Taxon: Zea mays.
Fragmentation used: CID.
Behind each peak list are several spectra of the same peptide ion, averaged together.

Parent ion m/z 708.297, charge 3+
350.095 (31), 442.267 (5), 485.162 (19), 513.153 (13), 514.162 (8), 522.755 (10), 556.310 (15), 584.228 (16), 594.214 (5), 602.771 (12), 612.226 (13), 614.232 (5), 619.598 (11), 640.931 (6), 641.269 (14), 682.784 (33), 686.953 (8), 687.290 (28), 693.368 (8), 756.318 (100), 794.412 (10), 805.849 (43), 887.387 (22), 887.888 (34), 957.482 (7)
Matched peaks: y4+ at 442.267, y5+ +N at 556.310, y6+ +H at 693.368, y7+ +T at 794.412, y8+ +Y at 957.482, y9++ +S at 522.755, y10++ +C[Carbamidomethyl] at 602.771, y11++ +C[Carbamidomethyl] at 682.784, y12++ +F at 756.318, y13++ +V at 805.849, y14++ +Y at 887.387, y15+++ +M[Oxidation] at 640.931, b3+ +SDM[Oxidation] at 350.095, b4+ +Y at 513.153, b5+ +V at 612.226, b5-H2O+ at 594.214, a4+ at 485.162, a5+ at 584.228, prec-CH4SO+++ at 686.953, b4+ 13C at 514.162, y14++ 13C at 887.888
Matches: {"SDM[Oxidation]YVFC[Carbamidomethyl]C[Carbamidomethyl]SYTHNVAPR": 0.99}
Chemical formula: C90H131N25O29S3
Order not shown by the fragments: S1-D2, V14-R17